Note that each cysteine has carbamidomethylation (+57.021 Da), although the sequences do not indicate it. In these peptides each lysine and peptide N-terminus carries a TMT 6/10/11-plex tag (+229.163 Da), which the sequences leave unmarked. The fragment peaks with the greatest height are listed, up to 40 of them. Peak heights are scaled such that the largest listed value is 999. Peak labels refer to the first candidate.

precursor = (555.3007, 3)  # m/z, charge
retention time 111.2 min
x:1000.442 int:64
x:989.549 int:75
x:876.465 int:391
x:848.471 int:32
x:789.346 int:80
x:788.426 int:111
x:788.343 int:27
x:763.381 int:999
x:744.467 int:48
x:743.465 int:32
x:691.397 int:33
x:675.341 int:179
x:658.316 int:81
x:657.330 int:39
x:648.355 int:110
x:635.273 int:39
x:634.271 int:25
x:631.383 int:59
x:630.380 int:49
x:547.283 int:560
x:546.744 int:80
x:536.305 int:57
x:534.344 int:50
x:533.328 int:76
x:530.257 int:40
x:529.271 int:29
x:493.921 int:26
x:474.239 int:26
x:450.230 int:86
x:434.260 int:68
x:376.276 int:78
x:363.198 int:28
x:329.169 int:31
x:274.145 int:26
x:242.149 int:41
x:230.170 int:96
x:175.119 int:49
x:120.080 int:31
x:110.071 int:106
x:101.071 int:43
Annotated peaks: y1 175.119; y3 363.198; y4 450.230; y5 547.283; y5^2 274.145; y6 675.341; y7 788.426; b2 434.260; b3 533.328; b4 648.355; b5 763.381; b6 876.465; b7 989.549; y5-H2O 529.271; y5-NH3 530.257; y6-H2O 657.330; y6-NH3 658.316; y6-H2O^2 329.169; a6 848.471; IQ internal 242.149; imm. Q 101.071; imm. F 120.080; intact tag 230.170
Best candidate: GFVDDIIQPSSTR (very high, 99%)
Modified residues: only the fixed ones; Molecular formula: C70[13C]4H119N18[15N]O24; Explained intensity: 79%; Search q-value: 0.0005; Protein: Propionyl-CoA carboxylase beta chain, mitochondrial (PCCB, A0ABI7ZH36); Measured neutral mass: 1662.880 Da; Order not fixed by the main ion series: G1-F2, S11-T12

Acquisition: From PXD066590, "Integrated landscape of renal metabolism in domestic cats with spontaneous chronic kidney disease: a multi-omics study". The sample material stems from Felis catus. The peptides result from digestion with trypsin. Data were collected on Orbitrap Fusion Lumos.